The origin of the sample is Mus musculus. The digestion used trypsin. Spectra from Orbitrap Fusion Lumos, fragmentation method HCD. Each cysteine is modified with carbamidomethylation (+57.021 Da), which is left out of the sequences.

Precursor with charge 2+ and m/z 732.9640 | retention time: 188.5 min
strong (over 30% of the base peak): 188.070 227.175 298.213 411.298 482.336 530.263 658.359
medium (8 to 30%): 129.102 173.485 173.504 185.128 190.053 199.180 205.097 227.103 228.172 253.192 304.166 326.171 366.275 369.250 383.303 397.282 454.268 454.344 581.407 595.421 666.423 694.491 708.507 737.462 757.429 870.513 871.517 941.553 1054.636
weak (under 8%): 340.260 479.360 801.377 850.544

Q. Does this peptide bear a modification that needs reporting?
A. Modifications to report: none.

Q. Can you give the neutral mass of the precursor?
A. 1463.913 Da, calculated as (m/z − 1.00728) × 2.

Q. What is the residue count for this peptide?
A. 13 residues in total.

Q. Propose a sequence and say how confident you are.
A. LLALLALVKPEVW (prob. 0.99)

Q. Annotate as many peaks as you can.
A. int(LA) at 185.128 | a2 at 199.180 | y1 at 205.097 | int(PE) at 227.103 | b2 at 227.175 | int(VK) at 228.172 | b3 at 298.213 | y2 at 304.166 | int(PEV) at 326.171 | int(ALLA) at 369.250 | a4 at 383.303 | int(LALV) at 397.282 | b4 at 411.298 | int(VKPE) at 454.268 | y4 at 530.263 | b6 at 595.421 | y5 at 658.359 | b7 at 708.507 | y6 at 757.429 | y7 at 870.513 | y7 M+1 at 871.517 | y8 at 941.553 | y9 at 1054.636

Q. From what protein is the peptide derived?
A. Proteasome activator complex subunit 2 (Psme2, P97372), residues 100 to 112.